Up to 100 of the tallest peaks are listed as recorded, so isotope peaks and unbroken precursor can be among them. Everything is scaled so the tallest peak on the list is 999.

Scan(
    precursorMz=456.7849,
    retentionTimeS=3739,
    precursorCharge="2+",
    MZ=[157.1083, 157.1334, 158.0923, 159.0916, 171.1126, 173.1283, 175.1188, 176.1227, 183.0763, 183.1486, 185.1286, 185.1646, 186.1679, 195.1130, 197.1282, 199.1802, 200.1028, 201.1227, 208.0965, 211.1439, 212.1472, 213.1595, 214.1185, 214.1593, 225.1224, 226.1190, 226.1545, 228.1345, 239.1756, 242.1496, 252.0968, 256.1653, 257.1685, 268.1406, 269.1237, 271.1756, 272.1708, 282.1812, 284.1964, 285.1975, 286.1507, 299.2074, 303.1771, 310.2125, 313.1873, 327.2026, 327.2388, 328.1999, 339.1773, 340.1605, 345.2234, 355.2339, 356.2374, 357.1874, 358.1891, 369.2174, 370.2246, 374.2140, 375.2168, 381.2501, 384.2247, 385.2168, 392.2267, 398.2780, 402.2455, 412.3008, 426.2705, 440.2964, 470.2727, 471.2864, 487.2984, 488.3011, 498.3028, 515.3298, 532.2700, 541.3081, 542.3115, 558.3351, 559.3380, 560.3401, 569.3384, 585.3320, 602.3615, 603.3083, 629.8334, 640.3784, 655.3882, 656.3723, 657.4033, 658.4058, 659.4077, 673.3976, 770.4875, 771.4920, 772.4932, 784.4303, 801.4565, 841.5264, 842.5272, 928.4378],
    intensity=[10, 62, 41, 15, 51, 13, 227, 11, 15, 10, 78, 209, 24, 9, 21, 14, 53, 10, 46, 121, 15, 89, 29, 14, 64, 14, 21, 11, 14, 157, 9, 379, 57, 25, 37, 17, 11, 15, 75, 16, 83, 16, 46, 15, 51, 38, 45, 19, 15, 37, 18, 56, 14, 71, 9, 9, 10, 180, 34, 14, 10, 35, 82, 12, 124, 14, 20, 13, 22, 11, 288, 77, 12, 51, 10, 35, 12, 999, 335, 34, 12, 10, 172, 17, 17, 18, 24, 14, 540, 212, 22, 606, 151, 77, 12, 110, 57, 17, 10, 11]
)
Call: AALVALAQR
Match probability: 0.99
Competing matches: none
PTMs: none; Elemental formula: C40H73N13O11; Calculated monoisotopic mass: 911.5553 Da; Precursor error: -0.0 ppm; Intensity explained: 67%; Species: Ruegeria pomeroyi; Precursor neutral mass: 911.555 Da
Annotated peaks: 157.1083 (y1-H2O); 157.1334 (internal-AL-CO); 158.0923 (y1-NH3); 171.1126 (internal-VA); 175.1188 (y1); 176.1227 (y1 13C); 185.1286 (internal-AL); 185.1646 (internal-LV-CO); 186.1679 (internal-LV-CO 13C); 200.1028 (internal-AQ); 213.1595 (internal-LV); 256.1653 (b3); 257.1685 (b3 13C); 284.1964 (internal-ALV); 285.1975 (internal-ALV 13C); 286.1507 (y2-NH3); 303.1771 (y2); 327.2388 (a4); 355.2339 (b4); 356.2374 (b4 13C); 357.1874 (y3-NH3); 358.1891 (y3-NH3 13C); 374.2140 (y3); 375.2168 (y3 13C); 384.2247 (internal-ALAQ); 398.2780 (a5); 426.2705 (b5); 470.2727 (y4-NH3); 487.2984 (y4); 488.3011 (y4 13C); 541.3081 (y5-NH3); 542.3115 (y5-NH3 13C); 558.3351 (y5); 559.3380 (y5 13C); 560.3401 (y5 13C2); 640.3784 (y6-NH3); 657.4033 (y6); 658.4058 (y6 13C); 659.4077 (y6 13C2); 770.4875 (y7); 771.4920 (y7 13C); 772.4932 (y7 13C2); 841.5264 (y8); 842.5272 (y8 13C)
Probably co-isolated: LQASLGGIR [z=2] - 242.1496 (b2); 313.1873 (b3); 345.2234 (y3); 402.2455 (y4); 515.3298 (y5); 602.3615 (y6); 673.3976 (y7); 801.4565 (y8)

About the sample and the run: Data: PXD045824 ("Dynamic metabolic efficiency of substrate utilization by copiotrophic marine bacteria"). Species listed for the study: Alteromonas macleodii and Ruegeria pomeroyi DSS-3. Sample details: strain: DSS-3; material: cells; medium: glucose + acetate. Peptides were produced with trypsin as the protease. Instrument = Orbitrap Fusion.